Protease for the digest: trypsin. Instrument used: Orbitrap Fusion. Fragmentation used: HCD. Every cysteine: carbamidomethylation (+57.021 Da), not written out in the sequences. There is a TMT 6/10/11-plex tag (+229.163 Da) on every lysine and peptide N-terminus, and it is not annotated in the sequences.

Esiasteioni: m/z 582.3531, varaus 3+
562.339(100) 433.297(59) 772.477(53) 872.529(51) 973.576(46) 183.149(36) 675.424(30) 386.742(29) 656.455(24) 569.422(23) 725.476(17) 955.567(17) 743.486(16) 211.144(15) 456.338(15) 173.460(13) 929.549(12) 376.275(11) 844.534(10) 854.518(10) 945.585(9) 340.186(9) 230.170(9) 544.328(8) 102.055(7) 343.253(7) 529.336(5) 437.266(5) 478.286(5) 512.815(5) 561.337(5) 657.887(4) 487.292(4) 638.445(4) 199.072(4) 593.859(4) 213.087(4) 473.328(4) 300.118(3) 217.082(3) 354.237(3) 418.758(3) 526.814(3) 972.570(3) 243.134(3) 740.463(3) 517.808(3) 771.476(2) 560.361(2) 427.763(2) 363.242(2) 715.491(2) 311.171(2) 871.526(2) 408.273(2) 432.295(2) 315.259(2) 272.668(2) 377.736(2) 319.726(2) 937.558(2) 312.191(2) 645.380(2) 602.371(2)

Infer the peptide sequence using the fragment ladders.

With m/z 582.3531 and charge 3+, the precursor has a neutral mass of 1744.037 Da.

y ladder (C-terminus first), start = water + proton (19.018):
y1 376.275: +357.257 = K(+229.16)
y2 433.297: +57.022 = G
y3 562.339: +129.042 = E
y4 675.424: +113.085 = L/I
y5 772.477: +97.053 = P
Last y ion to MH+: 972.57 = a gap (residues unknown)

b series, read from the N-terminus, starting from a proton (1.007):
b1 343.253: +342.246 = L/I with the terminal +229.16
b2 456.338: +113.085 = L/I
b3 569.422: +113.084 = L/I
b4 656.455: +87.033 = S
b5 743.486: +87.031 = S
b6 872.529: +129.043 = E
b7 973.576: +101.047 = T

Matched peptide: LLLSSETPIEGK. Calculated mass: 1744.039 Da. These steps cannot tell L from I.

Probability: 99%
Assignments:
- 102.055: imm E
- 183.149: internal PI-CO
- 199.072: internal SE-H2O
- 211.144: internal PI
- 217.082: internal SE
- 230.170: whole tag
- 243.134: internal IE
- 272.668: y3-H2O(2+)
- 312.191: internal TPI
- 315.259: a1
- 340.186: internal PIE
- 343.253: b1
- 376.275: y1
- 377.736: y5-H2O(2+)
- 386.742: y5(2+)
- 433.297: y2
- 437.266: y6(2+)
- 456.338: b2
- 544.328: y3-H2O
- 562.339: y3
- 569.422: b3
- 638.445: b4-H2O
- 656.455: b4
- 675.424: y4
- 715.491: a5
- 725.476: b5-H2O
- 743.486: b5
- 772.477: y5
- 844.534: a6
- 854.518: b6-H2O
- 872.529: b6
- 945.585: a7
- 955.567: b7-H2O
- 973.576: b7